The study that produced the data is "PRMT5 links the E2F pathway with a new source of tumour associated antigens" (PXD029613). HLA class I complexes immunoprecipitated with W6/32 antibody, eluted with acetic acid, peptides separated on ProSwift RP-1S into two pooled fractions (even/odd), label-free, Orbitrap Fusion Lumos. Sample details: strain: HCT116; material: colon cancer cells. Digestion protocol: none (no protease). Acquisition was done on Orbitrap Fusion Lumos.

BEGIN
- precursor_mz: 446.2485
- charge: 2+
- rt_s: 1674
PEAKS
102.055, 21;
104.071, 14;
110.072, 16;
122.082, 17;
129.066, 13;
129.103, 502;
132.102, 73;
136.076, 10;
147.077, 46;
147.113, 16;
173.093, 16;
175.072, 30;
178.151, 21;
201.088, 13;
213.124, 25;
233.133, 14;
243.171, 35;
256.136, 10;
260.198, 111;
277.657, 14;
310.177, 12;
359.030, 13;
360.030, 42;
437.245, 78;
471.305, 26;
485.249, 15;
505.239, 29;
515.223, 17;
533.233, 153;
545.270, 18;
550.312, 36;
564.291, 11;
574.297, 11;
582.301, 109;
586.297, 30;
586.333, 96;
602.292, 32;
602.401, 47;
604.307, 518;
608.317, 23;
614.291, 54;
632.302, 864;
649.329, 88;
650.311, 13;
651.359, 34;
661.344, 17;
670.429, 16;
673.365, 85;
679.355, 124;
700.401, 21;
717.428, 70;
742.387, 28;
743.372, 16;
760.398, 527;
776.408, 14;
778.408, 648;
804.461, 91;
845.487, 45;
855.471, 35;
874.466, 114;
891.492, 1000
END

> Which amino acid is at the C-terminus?
Leucine or isoleucine [L/I].

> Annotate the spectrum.
132.102  y(1) +I
260.198  y(2) +K
602.401  y(5) +RSV
717.428  y(6) +D
804.461  y(7) +S
175.072  b(2) +SS
533.233  b(5) +DRS
632.302  b(6) +V
760.398  b(7) +K
243.171  y(2)-NH3
700.401  y(6)-NH3
515.223  b(5)-H2O
614.291  b(6)-H2O
742.387  b(7)-H2O
743.372  b(7)-NH3
147.077  a(2)
505.239  a(5)
604.307  a(6)
437.245  parent-H2O^2
891.492  parent
471.305  RSVK internal

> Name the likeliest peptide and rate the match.
#1 SSDRSVKI - 99%

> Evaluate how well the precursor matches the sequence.
Calculated m/z 446.2483 implies an error of +0.3 ppm.

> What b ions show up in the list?
b2, b5, b6 and b7.